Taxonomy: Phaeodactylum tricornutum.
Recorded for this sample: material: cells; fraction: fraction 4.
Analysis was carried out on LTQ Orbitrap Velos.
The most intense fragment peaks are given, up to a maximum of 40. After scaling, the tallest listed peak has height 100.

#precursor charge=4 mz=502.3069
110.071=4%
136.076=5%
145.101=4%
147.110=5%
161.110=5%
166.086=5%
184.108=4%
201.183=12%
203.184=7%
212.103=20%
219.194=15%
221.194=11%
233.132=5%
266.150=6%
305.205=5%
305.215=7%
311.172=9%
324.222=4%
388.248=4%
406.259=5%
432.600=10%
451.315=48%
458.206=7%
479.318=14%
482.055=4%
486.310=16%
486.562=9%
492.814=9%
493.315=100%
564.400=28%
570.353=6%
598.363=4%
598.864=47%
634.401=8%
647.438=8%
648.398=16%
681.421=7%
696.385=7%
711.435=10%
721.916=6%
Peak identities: 451.315 = y1, 564.400 = y2, 711.435 = y3, 406.259 = b1, 493.315 = b3^2+, 598.864 = b5^2+, 648.398 = b6^2+, 721.916 = b7^2+, 647.438 = y3-64, 486.310 = p-64^4+, 184.108 = internal PN-28, 212.103 = internal PN, 311.172 = internal PNV, 458.206 = internal PNVM[Oxidation], 305.215 = intact tag, 486.562 = p-64^4+ isotope
Sequence: [iTRAQ8plex]-TFK[iTRAQ8plex]PNVM[Oxidation]IK[iTRAQ8plex] (secure)
Molecular formula: C71[13C]21H156N21[15N]3O22S | Precursor mass error: -8.8 ppm